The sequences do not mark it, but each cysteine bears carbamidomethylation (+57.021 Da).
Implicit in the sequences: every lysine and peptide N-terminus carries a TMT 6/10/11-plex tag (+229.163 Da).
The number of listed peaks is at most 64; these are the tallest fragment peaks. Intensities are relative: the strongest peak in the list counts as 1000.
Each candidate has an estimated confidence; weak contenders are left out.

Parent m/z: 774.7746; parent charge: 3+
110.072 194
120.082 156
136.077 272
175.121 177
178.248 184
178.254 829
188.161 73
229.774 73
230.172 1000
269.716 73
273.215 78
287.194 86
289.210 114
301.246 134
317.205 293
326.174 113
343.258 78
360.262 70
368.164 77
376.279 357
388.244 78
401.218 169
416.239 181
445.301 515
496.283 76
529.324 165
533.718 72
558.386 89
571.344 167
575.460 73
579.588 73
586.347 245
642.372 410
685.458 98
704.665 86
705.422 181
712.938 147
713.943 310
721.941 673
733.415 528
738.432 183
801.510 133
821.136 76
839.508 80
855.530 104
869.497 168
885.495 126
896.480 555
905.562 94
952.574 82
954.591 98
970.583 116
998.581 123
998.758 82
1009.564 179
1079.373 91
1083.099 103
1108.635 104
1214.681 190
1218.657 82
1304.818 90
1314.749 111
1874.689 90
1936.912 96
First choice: GELGFYIVSNGTPKPER
Confidence in the match: 0.99
Could also be: -
Modified residues: only the fixed ones; Bond coverage: 11 of 16; Protein: NADH-quinone oxidoreductase subunit D (nuoD, Q24UB8); Position in protein: 312-328; Taxon: Desulfitobacterium hafniense; Neutral mass: 2321.302 Da; Order taken from the database: S9-T12, P13-K14, P15-E16
Assigned peaks:
  230.172 whole tag
  896.480 b6+
  733.415 b5+
  136.077 immonium Y
  586.347 b4+
  1214.681 y9+
  705.422 a5+
  416.239 b2+
  1009.564 b7+
  175.121 y1+
  401.218 y3+
  529.324 b3+
  120.082 immonium F
  1108.635 b8+
  855.530 y5+
  287.194 b1+
  388.244 a2+
  368.164 internal GFY

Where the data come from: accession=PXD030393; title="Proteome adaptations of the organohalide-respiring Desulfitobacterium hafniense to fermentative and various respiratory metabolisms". Organism(s): Desulfitobacterium hafniense DCB-2. The sample: strain: DCB-2; material: cells; extract: OFF-Gel peptide fraction; fraction: 05. For digestion, trypsin was used. Precursors were fragmented using HCD; instrument: Orbitrap Fusion Lumos.